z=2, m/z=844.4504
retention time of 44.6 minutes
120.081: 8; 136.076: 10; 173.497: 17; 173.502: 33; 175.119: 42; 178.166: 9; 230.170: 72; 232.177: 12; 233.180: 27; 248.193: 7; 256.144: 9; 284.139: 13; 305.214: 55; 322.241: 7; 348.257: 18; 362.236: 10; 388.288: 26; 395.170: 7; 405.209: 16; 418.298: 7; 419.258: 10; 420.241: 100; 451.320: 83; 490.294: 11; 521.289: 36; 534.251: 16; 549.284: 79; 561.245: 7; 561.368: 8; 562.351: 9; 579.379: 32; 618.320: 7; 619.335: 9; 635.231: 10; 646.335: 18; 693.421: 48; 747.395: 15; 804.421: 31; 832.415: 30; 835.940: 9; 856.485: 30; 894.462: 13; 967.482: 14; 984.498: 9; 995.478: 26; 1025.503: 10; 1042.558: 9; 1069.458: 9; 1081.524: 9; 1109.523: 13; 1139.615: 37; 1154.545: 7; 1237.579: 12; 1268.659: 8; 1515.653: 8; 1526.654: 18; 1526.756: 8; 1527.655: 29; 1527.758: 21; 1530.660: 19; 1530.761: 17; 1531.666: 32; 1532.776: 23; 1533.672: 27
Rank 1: [TMTpro]-DEPWYNQK[TMTpro]
How sure: very high, 99%
Modified residues: a TMTpro tag on the N-terminus and a TMTpro tag on K8; Theoretical neutral mass: 1686.8863 Da; Precursor mass error: -0.0 ppm; Intensity explained: 53%; Cleavages seen: 7 of 7; Measured neutral mass: 1686.886 Da
Fragment annotation: y1 at 451.320, y2 at 579.379, y3 at 693.421, y4 at 856.485, y5 at 1042.558, y6 at 1139.615, y7 at 1268.659, b1 at 420.241, b2 at 549.284, b3 at 646.335, b4 at 832.415, b5 at 995.478, b6 at 1109.523, b7 at 1237.579, y2-H2O at 561.368, y2-NH3 at 562.351, a2 at 521.289, a4 at 804.421, a5 at 967.482, a6 at 1081.524, precursor-NH3 2+ at 835.940, int(PW-CO) at 256.144, int(PW) at 284.139, int(PWYN) at 561.245, Y immonium at 136.076, intact tag at 305.214
Probably co-isolated: [TMTpro]-GGAEQFMEETER [z=2] - y1 at 175.119, y3 at 405.209, b2 at 419.258, b3 at 490.294, y4 at 534.251, b4 at 619.335, b5 at 747.395, b6 at 894.462, b7 at 1025.503, y8 at 1069.458, b8 at 1154.545

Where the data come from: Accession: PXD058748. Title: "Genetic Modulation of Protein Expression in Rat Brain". The origin of the sample is Rattus norvegicus. Sample conditions: material: whole brain. Protease used: trypsin. Which instrument and fragmentation? Orbitrap Fusion and HCD.